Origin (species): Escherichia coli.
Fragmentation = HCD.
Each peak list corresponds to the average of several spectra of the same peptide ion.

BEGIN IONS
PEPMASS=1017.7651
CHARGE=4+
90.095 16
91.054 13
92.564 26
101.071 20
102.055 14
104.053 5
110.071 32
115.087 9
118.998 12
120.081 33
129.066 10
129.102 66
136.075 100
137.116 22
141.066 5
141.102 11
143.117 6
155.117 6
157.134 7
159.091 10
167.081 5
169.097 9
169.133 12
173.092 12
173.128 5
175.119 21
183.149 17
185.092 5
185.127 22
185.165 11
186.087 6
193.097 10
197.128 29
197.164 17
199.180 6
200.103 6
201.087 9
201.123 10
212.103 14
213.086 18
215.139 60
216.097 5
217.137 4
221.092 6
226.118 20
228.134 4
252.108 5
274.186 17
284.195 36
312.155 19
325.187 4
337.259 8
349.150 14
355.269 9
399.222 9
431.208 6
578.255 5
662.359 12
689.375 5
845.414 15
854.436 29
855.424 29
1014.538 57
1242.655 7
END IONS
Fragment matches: 175.12 (y1), 689.38 (y5), 1014.54 (y8), 1242.66 (y10), 355.27 (b3), 337.26 (b3-H2O), 169.13 (b3-H2O++), 101.07 (Q immonium), 102.06 (E immonium), 104.05 (M immonium), 110.07 (H immonium)
Match: KIIVACGGAVATSTMAAEEIKELC(cam)QNHN(deam)IPVELIQC(cam)R
Confidence: 55%
Not ruled out: KIIVACGGAVATSTMAAEEIKELC(cam)QN(deam)HNIPVELIQC(cam)R 5%; something else 40%